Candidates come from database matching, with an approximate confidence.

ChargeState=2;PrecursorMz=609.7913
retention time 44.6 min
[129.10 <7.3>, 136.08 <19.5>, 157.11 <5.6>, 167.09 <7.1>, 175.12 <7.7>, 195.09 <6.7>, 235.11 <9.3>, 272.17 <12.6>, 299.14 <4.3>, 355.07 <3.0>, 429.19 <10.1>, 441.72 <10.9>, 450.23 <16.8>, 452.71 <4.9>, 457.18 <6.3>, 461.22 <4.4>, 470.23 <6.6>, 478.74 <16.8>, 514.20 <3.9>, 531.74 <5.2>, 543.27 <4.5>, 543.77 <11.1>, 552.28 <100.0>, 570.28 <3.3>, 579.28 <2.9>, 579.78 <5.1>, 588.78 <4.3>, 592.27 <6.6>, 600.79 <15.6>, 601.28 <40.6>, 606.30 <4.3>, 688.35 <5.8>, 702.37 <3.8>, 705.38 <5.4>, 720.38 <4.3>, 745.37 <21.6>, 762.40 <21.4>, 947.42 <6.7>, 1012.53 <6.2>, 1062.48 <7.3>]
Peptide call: DFGHGGGYRPR [near certain, 99%]
Modified residues: none
Elemental formula: C53H75N19O15
Matched intensity: 82%
Backbone bonds with an ion: 7 of 10
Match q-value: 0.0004
Precursor neutral mass: 1217.568 Da
Cleavage: one end was not made by the enzyme
Peak assignments: immonium Y = 136.08, y1-H2O = 157.11, int. GH-CO = 167.09, y1 = 175.12, int. GH = 195.09, a2 = 235.11, y2 = 272.17, a4 = 429.19, y8-NH3++ = 441.72, y8++ = 450.23, b4 = 457.18, y9-NH3++ = 470.23, y9++ = 478.74, b5 = 514.20, y10-NH3++ = 543.77, y10++ = 552.28, precursor-H2O++ = 600.79, precursor-NH3++ = 601.28, y6-NH3 = 688.35, y6 = 705.38, y7-NH3 = 745.37, y7 = 762.40, b9 = 947.42

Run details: Organism(s): Dicentrarchus labrax. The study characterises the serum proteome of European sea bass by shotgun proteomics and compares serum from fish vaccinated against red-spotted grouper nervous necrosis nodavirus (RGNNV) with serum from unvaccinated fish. Experimental condition: material: blood serum. Proteins were cut into peptides with trypsin. Recorded on Orbitrap Exploris 480.